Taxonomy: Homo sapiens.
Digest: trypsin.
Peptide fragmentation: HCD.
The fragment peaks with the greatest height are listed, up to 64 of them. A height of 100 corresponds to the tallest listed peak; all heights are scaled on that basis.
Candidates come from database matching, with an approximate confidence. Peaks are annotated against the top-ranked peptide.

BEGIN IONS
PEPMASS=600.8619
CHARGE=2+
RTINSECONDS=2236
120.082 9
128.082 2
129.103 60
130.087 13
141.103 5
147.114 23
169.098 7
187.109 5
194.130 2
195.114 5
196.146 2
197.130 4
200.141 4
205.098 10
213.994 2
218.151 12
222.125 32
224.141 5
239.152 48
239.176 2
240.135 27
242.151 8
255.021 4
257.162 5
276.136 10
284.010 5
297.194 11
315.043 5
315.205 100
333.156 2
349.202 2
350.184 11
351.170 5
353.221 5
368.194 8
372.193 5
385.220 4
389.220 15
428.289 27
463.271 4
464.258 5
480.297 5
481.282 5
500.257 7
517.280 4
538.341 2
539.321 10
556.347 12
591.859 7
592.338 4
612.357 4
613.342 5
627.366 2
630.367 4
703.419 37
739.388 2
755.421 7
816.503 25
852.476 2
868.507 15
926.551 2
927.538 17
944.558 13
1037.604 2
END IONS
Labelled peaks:
immonium F	120.082
y1-H2O+	129.103
y1-NH3+	130.087
PA-CO internal	141.103
y1+	147.114
PA internal	169.098
y2-H2O+	200.141
y2+	218.151
b2-H2O+	239.152
b2-NH3+	240.135
QL internal	242.151
b2+	257.162
FQ internal	276.136
y3-H2O+	297.194
y3+	315.205
b3-NH3+	368.194
b3+	385.220
QLF internal	389.220
y4+	428.289
b4-H2O+	480.297
b4-NH3+	481.282
QLFQ internal	517.280
y5-NH3+	539.321
y5+	556.347
p-H2O++	591.859
b5-H2O+	627.366
y6+	703.419
b6-H2O+	755.421
y7+	816.503
b7-H2O+	868.507
y8-NH3+	927.538
y8+	944.558
Possible identities:
1) QKQLFQLPAK: 0.99
Mods: none; Molecular formula: C56H93N15O14; Theoretical neutral mass: 1199.7026 Da; Share of listed intensity explained: 77%; Cleavages seen: 8 of 9; Species: Homo sapiens; Order taken from the database: Q1-K2